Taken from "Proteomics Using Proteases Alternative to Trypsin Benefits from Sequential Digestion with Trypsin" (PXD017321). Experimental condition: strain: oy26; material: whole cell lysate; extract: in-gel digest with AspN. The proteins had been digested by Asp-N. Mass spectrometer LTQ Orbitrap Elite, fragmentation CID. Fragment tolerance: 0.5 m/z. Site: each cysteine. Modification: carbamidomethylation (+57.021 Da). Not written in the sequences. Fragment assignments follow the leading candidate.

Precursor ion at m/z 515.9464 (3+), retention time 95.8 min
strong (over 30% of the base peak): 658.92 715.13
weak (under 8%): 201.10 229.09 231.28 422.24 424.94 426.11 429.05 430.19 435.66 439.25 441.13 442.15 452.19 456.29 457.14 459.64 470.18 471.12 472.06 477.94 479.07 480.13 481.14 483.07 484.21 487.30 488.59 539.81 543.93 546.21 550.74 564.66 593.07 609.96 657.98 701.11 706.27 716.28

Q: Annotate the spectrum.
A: 609.96: y(10)++; 564.66: b(9)++; 593.07: b(10)++ +G; 715.13: b(12)++ +MI

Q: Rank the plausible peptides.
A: DIVREMNRLGMIV 99%

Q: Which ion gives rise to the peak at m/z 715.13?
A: The ion observed at m/z 715.13 is b(12)++. It represents the first 12 residues (DIVREMNRLGMI), charge 2+.

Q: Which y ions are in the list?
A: y10.

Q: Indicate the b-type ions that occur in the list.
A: b9, b10 and b12.